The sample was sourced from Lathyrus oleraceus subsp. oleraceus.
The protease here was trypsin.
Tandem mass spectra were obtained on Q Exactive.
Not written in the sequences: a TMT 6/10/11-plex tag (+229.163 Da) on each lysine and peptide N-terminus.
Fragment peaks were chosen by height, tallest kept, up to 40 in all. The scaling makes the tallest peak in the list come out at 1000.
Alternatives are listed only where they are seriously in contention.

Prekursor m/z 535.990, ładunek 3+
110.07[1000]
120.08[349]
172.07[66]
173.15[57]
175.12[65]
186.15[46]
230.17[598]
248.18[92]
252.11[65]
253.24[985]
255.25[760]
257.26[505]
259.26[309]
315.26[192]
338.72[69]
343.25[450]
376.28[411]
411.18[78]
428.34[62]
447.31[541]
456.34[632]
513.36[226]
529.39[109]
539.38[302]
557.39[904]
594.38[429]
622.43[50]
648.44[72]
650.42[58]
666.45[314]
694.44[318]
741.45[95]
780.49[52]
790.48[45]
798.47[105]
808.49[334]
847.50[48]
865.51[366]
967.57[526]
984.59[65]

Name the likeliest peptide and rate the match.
{"LLTHNGFFAK": "99%"}

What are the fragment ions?
376.28 is y1 +K; 447.31 is y2 +A; 594.38 is y3 +F; 741.45 is y4 +F; 798.47 is y5 +G; 343.25 is b1 +L; 456.34 is b2 +L; 557.39 is b3 +T; 694.44 is b4 +H; 808.49 is b5 +N; 865.51 is b6 +G; 539.38 is b3-18; 338.72 is b4-18^2; 790.48 is b5-18; 847.50 is b6-18; 315.26 is a1; 428.34 is a2; 529.39 is a3; 666.45 is a4; 780.49 is a5; 172.07 is internal NG; 252.11 is internal HN; 110.07 is immonium H; 120.08 is immonium F; 230.17 is tag ion

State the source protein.
(+)-6a-hydroxymaackiain 3-O-methyltransferase 1 (HMM1, O24305, Pisum sativum), residues 77 to 86 (shared; other genes: 2).